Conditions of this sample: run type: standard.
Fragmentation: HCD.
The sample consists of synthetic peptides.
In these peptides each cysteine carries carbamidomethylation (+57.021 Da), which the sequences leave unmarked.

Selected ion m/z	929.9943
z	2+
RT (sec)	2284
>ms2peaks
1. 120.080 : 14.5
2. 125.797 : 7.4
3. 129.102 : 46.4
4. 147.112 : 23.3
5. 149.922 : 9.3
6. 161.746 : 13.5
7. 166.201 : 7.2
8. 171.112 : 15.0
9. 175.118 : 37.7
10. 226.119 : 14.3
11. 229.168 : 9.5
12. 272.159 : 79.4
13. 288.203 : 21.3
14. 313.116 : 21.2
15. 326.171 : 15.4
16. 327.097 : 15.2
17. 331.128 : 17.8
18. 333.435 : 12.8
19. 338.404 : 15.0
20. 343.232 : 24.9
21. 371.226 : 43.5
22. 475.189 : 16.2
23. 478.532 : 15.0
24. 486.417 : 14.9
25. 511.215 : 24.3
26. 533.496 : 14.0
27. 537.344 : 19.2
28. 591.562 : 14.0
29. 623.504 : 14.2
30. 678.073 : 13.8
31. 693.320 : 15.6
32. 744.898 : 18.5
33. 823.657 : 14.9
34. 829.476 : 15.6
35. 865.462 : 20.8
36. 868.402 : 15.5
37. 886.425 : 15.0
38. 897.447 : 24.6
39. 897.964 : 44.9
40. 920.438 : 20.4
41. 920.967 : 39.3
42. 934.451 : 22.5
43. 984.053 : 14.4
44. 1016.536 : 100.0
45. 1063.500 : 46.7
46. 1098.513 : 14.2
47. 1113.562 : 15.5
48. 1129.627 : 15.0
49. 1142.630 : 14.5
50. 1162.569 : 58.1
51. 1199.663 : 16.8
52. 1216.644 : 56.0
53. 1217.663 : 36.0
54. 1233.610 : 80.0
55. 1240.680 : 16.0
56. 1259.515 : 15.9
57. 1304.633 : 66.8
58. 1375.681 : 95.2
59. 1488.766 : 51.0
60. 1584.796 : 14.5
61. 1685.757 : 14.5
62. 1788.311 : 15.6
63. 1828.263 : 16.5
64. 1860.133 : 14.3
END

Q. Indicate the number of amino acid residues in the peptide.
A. 18 amino acid residues.

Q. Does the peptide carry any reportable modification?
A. No, nothing to report.

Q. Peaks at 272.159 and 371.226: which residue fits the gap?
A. A difference of 99.067 is observed; it matches valine (V), residue mass 99.068.

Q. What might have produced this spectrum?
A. TGLVLAAAVESERSAEQK [firm, 99%]

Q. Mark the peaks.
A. 1375.681 (y13), 1233.610 (y11), 272.159 (b3), 1304.633 (y12), 1162.569 (y10), 1488.766 (y14), 1063.500 (y9), 129.102 (y1-H2O), 371.226 (b4), 343.232 (a4), 147.112 (y1), 934.451 (y8), 537.344 (b6-H2O), 744.898 (y14++), 1584.796 (b16)

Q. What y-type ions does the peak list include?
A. y1, y8, y9, y10, y11, y12, y13 and y14.

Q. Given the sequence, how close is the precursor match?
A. Since the calculated m/z is 929.9971, the error works out to -3.0 ppm.